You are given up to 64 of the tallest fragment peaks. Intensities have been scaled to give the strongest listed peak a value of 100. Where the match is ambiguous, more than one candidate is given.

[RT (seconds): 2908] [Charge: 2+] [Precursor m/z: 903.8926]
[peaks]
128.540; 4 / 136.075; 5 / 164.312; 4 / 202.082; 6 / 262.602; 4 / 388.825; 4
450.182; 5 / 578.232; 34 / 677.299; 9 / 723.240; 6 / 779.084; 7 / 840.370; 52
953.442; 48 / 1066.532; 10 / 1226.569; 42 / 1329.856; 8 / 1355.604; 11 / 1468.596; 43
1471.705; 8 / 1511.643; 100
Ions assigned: y5 = 578.232, y6 = 677.299, y7 = 840.370, y8 = 953.442, y9 = 1066.532, y10 = 1226.569, y11 = 1355.604, b6-18 = 723.240, int(SN) = 202.082, immonium Y = 136.075
Likeliest peptide: YSNSEC[Carbamidomethyl]IIYVGC[Carbamidomethyl]GER
Posterior probability: 99%
Alternative assignments: nothing close
Mods: carbamidomethylation on C6 and carbamidomethylation on C12
Chemical formula: C75H115N21O27S2
Precursor mass error: -0.3 ppm
Intensity explained: 54%
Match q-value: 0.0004

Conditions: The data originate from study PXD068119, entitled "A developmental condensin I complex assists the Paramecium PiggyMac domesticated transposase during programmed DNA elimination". Sample origin: Paramecium tetraurelia. Proximity-labelled proteins separated in gel; plugs destained, reduced (DTT), alkylated (IAA), trypsin digested, ZipTip desalted; nano-LC C18 98-min gradient on Q Exactive Plus, positive mode, Top20 HCD DDA. Proteins were digested with trypsin.